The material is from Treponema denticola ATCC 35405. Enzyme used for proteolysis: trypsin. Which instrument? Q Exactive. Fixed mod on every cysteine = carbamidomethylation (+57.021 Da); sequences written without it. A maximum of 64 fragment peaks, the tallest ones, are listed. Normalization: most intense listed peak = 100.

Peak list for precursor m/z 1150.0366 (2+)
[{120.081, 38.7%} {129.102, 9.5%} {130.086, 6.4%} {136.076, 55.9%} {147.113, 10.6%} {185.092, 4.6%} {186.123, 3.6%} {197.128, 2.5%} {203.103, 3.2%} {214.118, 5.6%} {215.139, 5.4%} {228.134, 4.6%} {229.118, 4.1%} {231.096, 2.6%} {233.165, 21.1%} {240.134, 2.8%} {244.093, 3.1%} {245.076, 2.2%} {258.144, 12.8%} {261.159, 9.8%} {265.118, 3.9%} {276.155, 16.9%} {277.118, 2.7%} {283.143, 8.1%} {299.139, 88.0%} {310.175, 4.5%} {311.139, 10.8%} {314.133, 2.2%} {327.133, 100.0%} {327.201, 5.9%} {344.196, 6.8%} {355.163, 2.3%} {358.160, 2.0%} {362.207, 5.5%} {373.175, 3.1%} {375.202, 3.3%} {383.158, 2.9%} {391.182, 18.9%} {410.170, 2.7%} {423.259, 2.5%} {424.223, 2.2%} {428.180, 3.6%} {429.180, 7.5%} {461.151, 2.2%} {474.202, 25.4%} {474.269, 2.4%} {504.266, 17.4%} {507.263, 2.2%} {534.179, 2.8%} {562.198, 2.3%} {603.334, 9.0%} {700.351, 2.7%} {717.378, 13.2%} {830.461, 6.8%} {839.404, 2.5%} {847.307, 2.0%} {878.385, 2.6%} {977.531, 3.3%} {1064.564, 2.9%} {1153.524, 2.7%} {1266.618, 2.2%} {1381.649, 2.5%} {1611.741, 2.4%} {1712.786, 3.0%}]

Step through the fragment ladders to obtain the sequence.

The 2+ precursor ion, m/z 1150.0366, has neutral mass 2298.059 Da.

Take water plus a proton (19.018) as the start and read the y series from the C-terminus:
y1 147.113: +128.095 = K
y2 276.155: +129.042 = E
y3 391.182: +115.027 = D
y4 504.266: +113.084 = L/I
y5 603.334: +99.068 = V
y6 717.378: +114.044 = N
y7 830.461: +113.083 = L/I
y8 977.531: +147.070 = F
y9 1064.564: +87.033 = S
y11 1266.618: +202.054 = a gap that fits D + S (order open)
y12 1381.649: +115.031 = D
y14 1611.741: +230.092 = a gap that fits E + T, or M + V (order open)
y15 1712.786: +101.045 = T
Subtract the last y ion from the whole peptide (MH+): 586.28 = a gap (residues unknown)

b series read N-terminus first; origin at a proton (1.007):
b2 327.133: +326.126 = maybe Y + Y
b3 474.202: +147.069 = F

The complement of y 1712.786 lies 113.09 from b 474.202: L/I

What the steps support is [gap 326.126]FLT[gap 230.092]D[gap 202.054]SFLNVLDEK; they leave the rest open. Leu and Ile weigh the same, so both are written L.

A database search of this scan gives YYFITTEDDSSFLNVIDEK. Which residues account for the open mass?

- YY: calculated 326.127, observed 326.126
- TE: calculated 230.090, observed 230.092
- DS: calculated 202.059, observed 202.054
Whole peptide: calculated 2298.058 Da, measured 2298.059.

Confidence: secure
Identified fragments:
- 327.13: b2
- 299.14: a2
- 136.08: Y immonium
- 120.08: F immonium
- 474.20: b3
- 233.17: internal-FI-28
- 391.18: y3
- 504.27: y4
- 276.16: y2
- 717.38: y6
- 258.14: y2-18
- 311.14: internal-YF
- 147.11: y1
- 261.16: internal-FI
- 129.10: y1-18
- 603.33: y5
- 283.14: internal-YF-28
- 344.20: internal-FIT-18
- 830.46: y7
- 130.09: y1-17
- 327.20: internal-LNV
- 214.12: internal-NV
- 362.21: internal-FIT
- 215.14: internal-IT
- 185.09: internal-TT-18
- 228.13: internal-LN
- 229.12: internal-ID
- 186.12: internal-NV-28
- 977.53: y8
- 375.20: internal-FLN
- 203.10: internal-TT
- 373.18: y3-18
- 1712.79: y15
- 1064.56: y9
- 700.35: y6-17
- 231.10: internal-TE
- 197.13: internal-IT-18
- 1381.65: y12
- 474.27: internal-FLNV
- 1611.74: y14
- 424.22: internal-YFI
- 245.08: internal-ED
- 461.15: internal-TEDD
- 1266.62: y11
- 358.16: internal-IDE